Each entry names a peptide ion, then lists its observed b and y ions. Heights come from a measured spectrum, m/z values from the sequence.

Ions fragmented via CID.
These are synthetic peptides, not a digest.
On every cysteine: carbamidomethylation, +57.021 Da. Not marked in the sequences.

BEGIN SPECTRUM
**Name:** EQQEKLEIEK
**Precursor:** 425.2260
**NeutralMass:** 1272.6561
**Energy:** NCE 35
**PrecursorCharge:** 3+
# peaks
147.1128 / 6.8 (y1)
195.1234 / 4.5 (y3(2+))
258.1085 / 9.1 (b2)
259.6447 / 4.5 (y4(2+))
276.1554 / 4.5 (y2)
316.1867 / 11.4 (y5(2+))
380.2342 / 77.3 (y6(2+))
389.2395 / 52.3 (y3)
444.7555 / 79.5 (y7(2+))
499.7613 / 56.8 (b8(2+))
508.7848 / 100.0 (y8(2+))
518.2820 / 56.8 (y4)
564.2826 / 2.3 (b9(2+))
631.3661 / 9.1 (y5)
END SPECTRUM

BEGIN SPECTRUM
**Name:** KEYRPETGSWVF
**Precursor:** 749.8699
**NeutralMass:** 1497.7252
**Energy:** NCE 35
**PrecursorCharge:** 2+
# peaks
258.1448 / 2.0 (b2)
265.1547 / 1.0 (y2)
524.7565 / 2.0 (b9(2+))
577.3093 / 7.0 (b4)
595.2875 / 4.0 (y5)
617.7962 / 29.0 (b10(2+))
667.3304 / 100.0 (b11(2+))
803.4046 / 4.0 (b6)
904.4523 / 1.0 (b7)
922.4305 / 3.0 (y8)
961.4738 / 1.0 (b8)
1048.5059 / 3.0 (b9)
1234.5851 / 5.0 (b10)
1241.5950 / 4.0 (y10)
1370.6376 / 3.0 (y11)
END SPECTRUM

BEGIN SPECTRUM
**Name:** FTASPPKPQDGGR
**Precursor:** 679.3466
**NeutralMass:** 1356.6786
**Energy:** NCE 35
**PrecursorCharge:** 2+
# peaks
249.1234 / 3.0 (b2)
289.1619 / 22.0 (y3)
379.2012 / 3.0 (y7(2+))
407.1925 / 4.0 (b4)
427.7276 / 5.0 (y8(2+))
476.2540 / 100.0 (y9(2+))
477.7558 / 1.0 (b9(2+))
519.7700 / 13.0 (y10(2+))
555.2885 / 15.0 (y11(2+))
605.8124 / 8.0 (y12(2+))
629.3002 / 34.0 (y6)
729.3930 / 2.0 (b7)
757.3951 / 3.0 (y7)
854.4479 / 19.0 (y8)
951.5007 / 50.0 (y9)
1038.5327 / 4.0 (y10)
1069.5312 / 23.0 (b10)
1109.5698 / 3.0 (y11)
END SPECTRUM

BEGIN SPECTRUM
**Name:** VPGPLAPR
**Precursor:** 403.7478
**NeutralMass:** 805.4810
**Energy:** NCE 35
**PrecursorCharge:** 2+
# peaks
197.1284 / 5.0 (b2)
254.1499 / 2.0 (b3)
272.1717 / 4.0 (y2)
277.1765 / 16.0 (y5(2+))
305.6872 / 12.0 (y6(2+))
343.2088 / 7.0 (y3)
354.2136 / 100.0 (y7(2+))
456.2929 / 6.0 (y4)
535.3239 / 1.0 (b6)
553.3456 / 9.0 (y5)
610.3671 / 30.0 (y6)
707.4199 / 5.0 (y7)
END SPECTRUM

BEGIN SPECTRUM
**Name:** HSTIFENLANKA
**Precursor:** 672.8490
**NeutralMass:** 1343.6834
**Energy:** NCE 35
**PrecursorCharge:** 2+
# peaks
218.1499 / 10.3 (y2)
225.0982 / 28.2 (b2)
315.6821 / 5.1 (y6(2+))
326.1459 / 7.7 (b3)
332.1928 / 28.2 (y3)
358.1741 / 5.1 (b6(2+))
380.2034 / 5.1 (y7(2+))
403.2299 / 25.6 (y4)
415.1956 / 5.1 (b7(2+))
439.2299 / 28.2 (b4)
453.7376 / 7.7 (y8(2+))
471.7376 / 7.7 (b8(2+))
507.2562 / 30.8 (b9(2+))
510.2797 / 12.8 (y9(2+))
516.3140 / 30.8 (y5)
560.8035 / 12.8 (y10(2+))
564.2776 / 23.1 (b10(2+))
586.2984 / 59.0 (b5)
604.3195 / 17.9 (y11(2+))
628.3251 / 64.1 (b11(2+))
630.3569 / 71.8 (y6)
715.3409 / 35.9 (b6)
759.3995 / 35.9 (y7)
829.3839 / 53.9 (b7)
906.4680 / 79.5 (y8)
942.4680 / 61.5 (b8)
1013.5051 / 87.2 (b9)
1019.5520 / 43.6 (y9)
1120.5997 / 100.0 (y10)
1127.5480 / 74.4 (b10)
1207.6317 / 56.4 (y11)
END SPECTRUM

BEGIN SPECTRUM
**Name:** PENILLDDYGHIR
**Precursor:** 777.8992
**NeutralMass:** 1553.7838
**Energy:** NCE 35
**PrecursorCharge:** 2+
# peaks
227.1026 / 4.0 (b2)
288.2030 / 4.0 (y2)
341.1456 / 32.0 (b3)
425.2619 / 8.0 (y3)
438.2039 / 2.0 (y7(2+))
454.2296 / 28.0 (b4)
482.2834 / 17.0 (y4)
551.2880 / 7.0 (y9(2+))
567.3137 / 22.0 (b5)
607.8300 / 1.0 (y10(2+))
645.3467 / 58.0 (y5)
664.8515 / 20.0 (y11(2+))
680.3978 / 18.0 (b6)
729.3728 / 6.0 (y12(2+))
760.3737 / 60.0 (y6)
795.4247 / 13.0 (b7)
875.4006 / 79.0 (y7)
910.4517 / 22.0 (b8)
988.4847 / 100.0 (y8)
1073.5150 / 4.0 (b9)
1101.5687 / 80.0 (y9)
1130.5364 / 2.0 (b10)
1214.6528 / 9.0 (y10)
1267.5953 / 6.0 (b11)
1328.6957 / 10.0 (y11)
1380.6794 / 8.0 (b12)
END SPECTRUM

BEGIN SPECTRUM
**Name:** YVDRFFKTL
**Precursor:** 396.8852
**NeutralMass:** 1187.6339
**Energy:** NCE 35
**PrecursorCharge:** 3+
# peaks
233.1496 / 2.0 (y2)
263.1390 / 12.0 (b2)
361.2445 / 2.0 (y3)
378.1660 / 2.0 (b3)
406.2449 / 4.0 (y6(2+))
463.7584 / 100.0 (y7(2+))
478.7531 / 2.0 (b7(2+))
508.3130 / 2.0 (y4)
513.2925 / 56.0 (y8(2+))
529.2769 / 3.0 (b8(2+))
END SPECTRUM